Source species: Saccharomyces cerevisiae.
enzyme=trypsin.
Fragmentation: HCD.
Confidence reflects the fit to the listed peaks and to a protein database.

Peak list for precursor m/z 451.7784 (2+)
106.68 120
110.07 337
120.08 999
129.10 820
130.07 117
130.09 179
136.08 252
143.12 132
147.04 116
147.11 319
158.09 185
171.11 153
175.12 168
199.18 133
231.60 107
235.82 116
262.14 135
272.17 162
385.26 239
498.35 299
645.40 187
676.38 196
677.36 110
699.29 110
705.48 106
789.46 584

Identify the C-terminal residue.
Arginine, symbol R.

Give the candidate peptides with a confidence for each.
LGSFLIPR - 99%

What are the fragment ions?
immonium F 120.08 | y(7) 789.46 | y(4) 498.35 | y(3) 385.26 | y(5) 645.40 | y(1)-NH3 158.09 | y(1) 175.12 | y(2) 272.17 | b(2) 171.11 | a(2) 143.12

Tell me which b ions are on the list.
b2.

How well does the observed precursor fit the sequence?
Computed m/z 451.7765, giving +4.1 ppm error.

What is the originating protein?
Nuclear control of ATPase protein 2 (NCA2, Q12374), residues 569 to 576.